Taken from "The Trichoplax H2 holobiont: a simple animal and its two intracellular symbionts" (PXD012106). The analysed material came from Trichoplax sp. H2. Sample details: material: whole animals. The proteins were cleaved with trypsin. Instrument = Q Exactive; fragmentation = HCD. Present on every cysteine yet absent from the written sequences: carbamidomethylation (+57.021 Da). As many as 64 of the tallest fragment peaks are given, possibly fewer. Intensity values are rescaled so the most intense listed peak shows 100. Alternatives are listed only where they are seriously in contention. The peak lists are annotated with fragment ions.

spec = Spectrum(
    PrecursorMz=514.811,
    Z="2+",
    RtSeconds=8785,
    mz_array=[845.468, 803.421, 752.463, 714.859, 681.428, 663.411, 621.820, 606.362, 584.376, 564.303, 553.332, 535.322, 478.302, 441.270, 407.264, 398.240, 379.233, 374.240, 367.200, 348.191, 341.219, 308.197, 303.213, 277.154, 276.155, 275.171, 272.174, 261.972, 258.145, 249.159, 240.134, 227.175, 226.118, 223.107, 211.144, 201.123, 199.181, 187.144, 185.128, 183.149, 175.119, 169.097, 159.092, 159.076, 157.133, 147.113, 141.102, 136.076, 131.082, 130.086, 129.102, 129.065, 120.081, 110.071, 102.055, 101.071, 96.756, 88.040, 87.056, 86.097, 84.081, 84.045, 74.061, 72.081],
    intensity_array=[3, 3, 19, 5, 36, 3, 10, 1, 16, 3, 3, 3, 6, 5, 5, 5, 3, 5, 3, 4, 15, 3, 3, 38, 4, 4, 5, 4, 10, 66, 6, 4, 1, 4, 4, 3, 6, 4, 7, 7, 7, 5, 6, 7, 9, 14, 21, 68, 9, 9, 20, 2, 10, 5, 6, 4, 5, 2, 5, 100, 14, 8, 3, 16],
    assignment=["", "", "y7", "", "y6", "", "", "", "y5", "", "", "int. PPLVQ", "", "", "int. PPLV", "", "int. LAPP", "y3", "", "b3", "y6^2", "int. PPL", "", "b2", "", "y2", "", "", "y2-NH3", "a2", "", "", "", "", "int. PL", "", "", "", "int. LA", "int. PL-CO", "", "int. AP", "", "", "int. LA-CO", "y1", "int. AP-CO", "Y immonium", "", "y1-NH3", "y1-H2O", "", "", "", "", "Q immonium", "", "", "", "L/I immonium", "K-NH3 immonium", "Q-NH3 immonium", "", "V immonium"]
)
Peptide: YLAPPLVQK - confident
Elemental formula: C50H81N11O12; Monoisotopic mass: 1027.6066 Da; Matched intensity: 77%; Protein match: AB hydrolase-1 domain-containing protein (TRIADDRAFT_61960, B3SCG3); Order not shown by the fragments: Y1-L2, P5-L6